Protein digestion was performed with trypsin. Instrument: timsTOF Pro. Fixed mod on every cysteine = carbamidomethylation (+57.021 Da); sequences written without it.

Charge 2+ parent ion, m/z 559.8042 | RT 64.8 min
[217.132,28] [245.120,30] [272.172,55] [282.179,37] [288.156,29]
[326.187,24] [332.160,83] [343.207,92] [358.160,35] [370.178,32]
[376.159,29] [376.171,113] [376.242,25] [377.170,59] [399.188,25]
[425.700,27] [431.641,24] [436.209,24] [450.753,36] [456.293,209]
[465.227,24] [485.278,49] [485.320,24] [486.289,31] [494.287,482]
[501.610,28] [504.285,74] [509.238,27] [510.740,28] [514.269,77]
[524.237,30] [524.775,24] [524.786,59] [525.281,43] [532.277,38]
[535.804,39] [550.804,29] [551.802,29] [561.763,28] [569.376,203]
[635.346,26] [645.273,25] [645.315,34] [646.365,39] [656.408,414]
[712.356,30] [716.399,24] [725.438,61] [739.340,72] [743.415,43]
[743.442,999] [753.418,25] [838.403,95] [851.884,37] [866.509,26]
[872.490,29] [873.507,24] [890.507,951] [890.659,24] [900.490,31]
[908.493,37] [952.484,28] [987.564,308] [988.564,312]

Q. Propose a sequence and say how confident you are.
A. {"MPFSSLLAPR": "99%"}

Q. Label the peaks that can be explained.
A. 272.172 (y(2)); 343.207 (y(3)); 456.293 (y(4)); 569.376 (y(5)); 656.408 (y(6)); 743.442 (y(7)); 890.507 (y(8)); 987.564 (y(9)); 494.287 (y(9)²⁺); 376.171 (b(3)); 326.187 (y(3)-NH3); 725.438 (y(7)-H2O); 872.490 (y(8)-H2O); 485.278 (y(9)-H2O²⁺); 358.160 (b(3)-H2O); 645.315 (b(6)-H2O); 550.804 (p-H2O²⁺); 282.179 (int. LAP); 288.156 (int. SSL); 332.160 (int. PFS); 532.277 (int. PFSSL); 988.564 (y(9)+i)

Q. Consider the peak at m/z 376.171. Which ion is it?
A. The peak at m/z 376.171 belongs to b(3), i.e. the first 3 residues (MPF), charge 1+.

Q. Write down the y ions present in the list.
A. y2, y3, y4, y5, y6, y7, y8 and y9.